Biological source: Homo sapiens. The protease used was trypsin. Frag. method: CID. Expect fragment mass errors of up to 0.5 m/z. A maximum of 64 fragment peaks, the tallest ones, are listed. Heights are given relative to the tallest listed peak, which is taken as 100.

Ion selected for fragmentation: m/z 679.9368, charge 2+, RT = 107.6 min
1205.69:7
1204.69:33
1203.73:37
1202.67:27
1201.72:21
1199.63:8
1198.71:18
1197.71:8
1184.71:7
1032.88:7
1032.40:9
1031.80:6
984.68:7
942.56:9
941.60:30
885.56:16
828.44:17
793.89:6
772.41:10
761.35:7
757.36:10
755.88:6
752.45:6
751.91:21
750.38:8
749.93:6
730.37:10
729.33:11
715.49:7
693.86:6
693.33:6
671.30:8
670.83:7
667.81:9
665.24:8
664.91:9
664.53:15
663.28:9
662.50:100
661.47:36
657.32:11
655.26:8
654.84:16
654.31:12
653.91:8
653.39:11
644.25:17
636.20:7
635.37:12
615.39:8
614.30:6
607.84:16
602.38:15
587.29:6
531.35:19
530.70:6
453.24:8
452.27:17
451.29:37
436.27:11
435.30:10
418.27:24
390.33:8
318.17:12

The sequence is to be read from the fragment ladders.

The 2+ precursor ion, m/z 679.9368, has neutral mass 1357.859 Da.

Start at 19.018 (water plus a proton) and follow the y series from the C-terminus:
y(n) 587.29: +568.27 = an open gap
y(n) 644.25: +56.96 = G
y(n) 757.36: +113.11 = L/I
y(n) 828.44: +71.08 = A
y(n) 941.60: +113.16 = L/I
Delta mass, final y ion to intact peptide (MH+): 417.27 = L/I with the terminal +304.21

Reading the b ions from the N-terminus, with a proton (1.007) as the start:
b1 418.27: +417.26 = L/I with the terminal +304.21
b2 531.35: +113.08 = L/I
b3 602.38: +71.03 = A
b4 715.49: +113.11 = L/I
b5 772.41: +56.92 = G
b6 885.56: +113.15 = L/I
b7 984.68: +99.12 = V
b9 1184.71: +200.03 = possibly A + E, or L/I + S, or T + V (order not shown)
MH+ less water exceeds the last b ion by 156.15, corresponding to R

These singly charged ions give only part of the sequence: [TMTpro]-LLALGLV[gap 200.03]R. Leu and Ile weigh the same, so both are written L.

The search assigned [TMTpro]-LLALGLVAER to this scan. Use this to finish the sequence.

200.03: AE, 200.080 by calculation
The peptide's calculated mass is 1357.862 Da.

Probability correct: 0.99
Labelled peaks:
587.29 → y5
644.25 → y6
757.36 → y7
828.44 → y8
941.60 → y9
418.27 → b1
531.35 → b2
602.38 → b3
715.49 → b4
772.41 → b5
885.56 → b6
984.68 → b7
1184.71 → b9
390.33 → a1
670.83 → precursor-18(2+)
942.56 → y9 13C